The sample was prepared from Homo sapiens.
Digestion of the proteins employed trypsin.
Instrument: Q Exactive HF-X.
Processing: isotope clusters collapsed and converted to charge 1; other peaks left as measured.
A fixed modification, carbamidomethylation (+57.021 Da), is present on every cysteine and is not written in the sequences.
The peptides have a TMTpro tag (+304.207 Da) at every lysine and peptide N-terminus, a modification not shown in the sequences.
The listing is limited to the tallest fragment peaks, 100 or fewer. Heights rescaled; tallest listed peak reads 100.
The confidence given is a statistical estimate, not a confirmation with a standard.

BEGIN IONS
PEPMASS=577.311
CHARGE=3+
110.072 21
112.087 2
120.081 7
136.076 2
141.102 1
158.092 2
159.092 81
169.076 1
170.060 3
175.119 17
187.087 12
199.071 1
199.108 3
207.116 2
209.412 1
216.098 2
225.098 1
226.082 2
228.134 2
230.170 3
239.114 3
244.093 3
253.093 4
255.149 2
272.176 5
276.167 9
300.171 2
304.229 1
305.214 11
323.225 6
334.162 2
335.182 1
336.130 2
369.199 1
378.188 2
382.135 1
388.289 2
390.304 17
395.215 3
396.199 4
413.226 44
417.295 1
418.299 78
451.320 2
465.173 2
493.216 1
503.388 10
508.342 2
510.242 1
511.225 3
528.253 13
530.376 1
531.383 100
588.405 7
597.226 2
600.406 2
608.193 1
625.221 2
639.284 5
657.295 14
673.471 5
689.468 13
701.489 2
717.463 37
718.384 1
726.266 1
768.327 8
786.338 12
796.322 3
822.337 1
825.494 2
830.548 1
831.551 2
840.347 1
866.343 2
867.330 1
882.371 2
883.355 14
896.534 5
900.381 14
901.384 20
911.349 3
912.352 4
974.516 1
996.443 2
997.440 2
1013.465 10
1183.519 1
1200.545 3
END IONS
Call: LIWINEEDHTR, probability 99%
Modifications: only the fixed ones
Monoisotopic mass: 1728.9120 Da
Intensity explained: 81%
Bond coverage: 10 of 10
Protein: Creatine kinase S-type, mitochondrial (CKMT2, P17540)
Position in protein: 260-270
Taxon: Homo sapiens
Termini: one end was not made by the enzyme
Explained peaks:
110.07	immonium H
112.09	immonium R-NH3
158.09	y1-NH3
159.09	immonium W
175.12	y1
207.12	y3++
216.10	internal-NE-CO
225.10	internal-DH-CO
226.08	internal-NE-H2O
228.13	internal-IN
239.11	internal-HT
244.09	internal-NE
253.09	internal-DH
272.18	internal-IW-CO
276.17	y2
300.17	internal-IW
305.21	whole tag
382.14	internal-EDH
390.30	a1
395.22	y3-H2O
396.20	y3-NH3
413.23	y3
418.30	b1
503.39	a2
510.24	y4-H2O
511.23	y4-NH3
528.25	y4
531.38	b2
639.28	y5-H2O
657.30	y5
689.47	a3
717.46	b3
768.33	y6-H2O
786.34	y6
830.55	b4
882.37	y7-H2O
883.36	y7-NH3
900.38	y7
996.44	y8-NH3
1013.47	y8